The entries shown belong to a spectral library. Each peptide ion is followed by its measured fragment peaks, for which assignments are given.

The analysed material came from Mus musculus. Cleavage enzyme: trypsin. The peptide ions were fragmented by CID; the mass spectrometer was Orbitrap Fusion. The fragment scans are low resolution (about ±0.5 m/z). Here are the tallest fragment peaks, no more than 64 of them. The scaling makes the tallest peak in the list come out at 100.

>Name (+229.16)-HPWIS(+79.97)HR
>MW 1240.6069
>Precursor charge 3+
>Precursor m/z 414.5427
         m/z       Height          ion
--------------------------------------
      237.32          5.1
      284.19          1.1
      311.95          3.6
      325.77          2.1        b3^2+
      327.85          2.4
      335.95          2.7
      367.21         14.0           b1
      368.17          2.4       b1 M+1
      376.06          2.7
      381.88        100.0 parent-98^3+
      383.02          2.6
      384.69          1.6
      387.67          2.8
      389.31         14.8     y6-98^2+
      405.55          1.4
      408.58          3.5
      438.32         14.8        y6^2+
      473.33          2.0
      485.51          1.2
      494.23          1.3
Posterior probability: 0.99